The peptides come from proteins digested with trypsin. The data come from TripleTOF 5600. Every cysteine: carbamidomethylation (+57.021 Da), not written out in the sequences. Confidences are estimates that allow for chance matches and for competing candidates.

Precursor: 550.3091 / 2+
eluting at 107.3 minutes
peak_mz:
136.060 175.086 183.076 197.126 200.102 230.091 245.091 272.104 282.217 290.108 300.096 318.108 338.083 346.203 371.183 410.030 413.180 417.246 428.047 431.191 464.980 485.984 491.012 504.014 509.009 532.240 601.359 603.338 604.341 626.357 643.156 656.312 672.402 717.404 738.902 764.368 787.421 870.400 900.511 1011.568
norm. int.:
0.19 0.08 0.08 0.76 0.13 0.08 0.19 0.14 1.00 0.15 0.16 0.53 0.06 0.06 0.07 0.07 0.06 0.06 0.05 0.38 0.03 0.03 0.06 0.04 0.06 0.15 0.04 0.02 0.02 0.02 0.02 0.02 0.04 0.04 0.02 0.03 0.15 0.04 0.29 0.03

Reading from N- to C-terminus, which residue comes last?
K (lysine).

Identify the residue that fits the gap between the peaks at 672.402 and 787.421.
A gap of 115.019 fits aspartate (D), residue mass 115.027.

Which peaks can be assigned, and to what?
900.511 [y10+], 787.421 [y9+], 200.102 [b2+], 183.076 [b2-NH3+], 417.246 [y5+], 346.203 [y4+], 672.402 [y8+], 601.359 [y7+]

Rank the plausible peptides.
AQIDAAIAAGAK
ID confidence: 0.99
Not ruled out: nothing close

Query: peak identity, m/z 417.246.
m/z 417.246, ion y5+, the last 5 residues (AAGAK), charge 1+.